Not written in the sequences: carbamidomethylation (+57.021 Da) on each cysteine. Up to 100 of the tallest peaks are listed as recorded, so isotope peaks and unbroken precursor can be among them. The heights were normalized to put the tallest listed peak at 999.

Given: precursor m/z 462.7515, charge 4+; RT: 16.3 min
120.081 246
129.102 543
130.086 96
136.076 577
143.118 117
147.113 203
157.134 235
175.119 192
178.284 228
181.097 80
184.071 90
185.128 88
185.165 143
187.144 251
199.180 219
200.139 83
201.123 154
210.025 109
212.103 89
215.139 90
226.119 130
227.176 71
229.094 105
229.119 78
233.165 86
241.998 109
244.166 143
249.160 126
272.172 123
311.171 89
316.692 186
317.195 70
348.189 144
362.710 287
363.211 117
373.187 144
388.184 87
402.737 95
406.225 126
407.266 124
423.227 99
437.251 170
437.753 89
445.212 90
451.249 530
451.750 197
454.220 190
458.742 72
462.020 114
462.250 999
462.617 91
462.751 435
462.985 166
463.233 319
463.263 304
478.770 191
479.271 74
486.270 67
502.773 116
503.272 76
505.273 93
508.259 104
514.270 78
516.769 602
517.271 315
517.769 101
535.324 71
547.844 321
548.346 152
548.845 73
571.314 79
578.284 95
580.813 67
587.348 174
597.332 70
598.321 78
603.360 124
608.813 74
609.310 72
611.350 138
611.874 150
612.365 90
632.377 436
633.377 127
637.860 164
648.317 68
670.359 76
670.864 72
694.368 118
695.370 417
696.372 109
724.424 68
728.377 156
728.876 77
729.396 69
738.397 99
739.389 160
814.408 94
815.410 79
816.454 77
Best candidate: YKNREPLMPSPQFIK (high, 99%)
Mods: none; Elemental formula: C85H134N22O22S; Theoretical neutral mass: 1846.9764 Da; Precursor mass error: +0.3 ppm; Matched intensity: 34%; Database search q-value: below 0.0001; Observed mass: 1846.977 Da; Residues whose order the peaks leave open: Y1-L7, P9-S10, F13-I14
Peak identities:
m/z 516.769: b8++
m/z 136.076: imm Y
m/z 129.102: y1-H2O
m/z 451.249: b7++
m/z 632.377: y5
m/z 462.751: prec++++
m/z 517.271: b8++ isotope
m/z 120.081: imm F
m/z 147.113: y1
m/z 451.750: b7++ isotope
m/z 316.692: y5++
m/z 373.187: internal PQF
m/z 633.377: y5 isotope
m/z 407.266: y3
m/z 508.259: b8-NH3++
m/z 517.769: b8++ 2nd isotope
m/z 130.086: y1-NH3
m/z 816.454: y7
m/z 670.359: internal PSPQFI
m/z 608.813: b10++
m/z 609.310: b10++ isotope
m/z 535.324: y4
m/z 317.195: y5++ isotope
m/z 486.270: internal PQFI

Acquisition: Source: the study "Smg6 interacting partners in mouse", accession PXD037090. Taxonomy: Mus musculus. Sample conditions: material: chromatoid body from testis; genotype: control (Smg6 floxed, Ngn3-Cre negative); extract: DDX4 immunoprecipitation (chromatoid body isolation). The proteins had been digested by trypsin. Mass spectrometer LTQ Orbitrap Elite, fragmentation HCD.